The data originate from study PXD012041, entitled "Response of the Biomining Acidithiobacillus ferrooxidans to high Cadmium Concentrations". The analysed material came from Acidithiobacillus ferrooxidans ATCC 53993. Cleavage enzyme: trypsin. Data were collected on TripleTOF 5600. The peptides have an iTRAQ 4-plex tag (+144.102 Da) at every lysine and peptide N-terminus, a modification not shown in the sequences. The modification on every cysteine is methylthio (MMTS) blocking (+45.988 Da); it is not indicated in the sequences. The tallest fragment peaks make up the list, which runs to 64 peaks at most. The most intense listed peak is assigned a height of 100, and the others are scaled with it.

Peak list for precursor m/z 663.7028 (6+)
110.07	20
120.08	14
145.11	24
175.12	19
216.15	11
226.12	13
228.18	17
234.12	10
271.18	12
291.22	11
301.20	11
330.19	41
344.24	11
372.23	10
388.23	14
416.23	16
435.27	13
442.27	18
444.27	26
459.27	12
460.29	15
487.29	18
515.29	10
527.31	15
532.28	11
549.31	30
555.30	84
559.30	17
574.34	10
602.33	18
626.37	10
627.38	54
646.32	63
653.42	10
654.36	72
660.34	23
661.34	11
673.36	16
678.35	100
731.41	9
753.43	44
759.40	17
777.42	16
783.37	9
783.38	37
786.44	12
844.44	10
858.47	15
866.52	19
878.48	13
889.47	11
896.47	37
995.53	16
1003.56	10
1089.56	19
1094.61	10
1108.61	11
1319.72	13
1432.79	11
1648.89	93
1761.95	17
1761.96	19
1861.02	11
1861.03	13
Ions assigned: 110.07 imm. H; 120.08 imm. F; 145.11 whole tag; 175.12 y(1); 216.15 b(1); 271.18 y(2)-NH3; 330.19 b(2); 344.24 internal-KA; 435.27 y(3); 444.27 internal-NKG; 459.27 internal-DKA; 532.28 y(4)-NH3; 549.31 y(4); 555.30 b(4); 602.33 internal-DVDK; 626.37 a(5); 654.36 b(5); 660.34 y(5)-H2O; 678.35 y(5); 753.43 b(6); 759.40 y(6)-H2O; 777.42 y(6); 866.52 b(7); 878.48 y(7); 1089.56 y(9); 1432.79 y(11); 1648.89 b(13); 1761.96 b(14); 1861.03 b(15)
Possible sequences:
1. ANPQVVLHSNKGDIVIELDVDKAPNTVENFLR	almost certain, 99%
Formula: C168[13C]9H290N47[15N]3O53
Calculated monoisotopic mass: 3976.1747 Da
Mass error: -0.4 ppm
Cleavages seen: 17 of 31
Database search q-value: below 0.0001
Neutral mass: 3976.173 Da
Probable co-eluting peptide: TITPTQSLIFDPELIR (3+), giving 460.29 b(3); 627.38 y(5); 786.44 b(6); 889.47 y(7)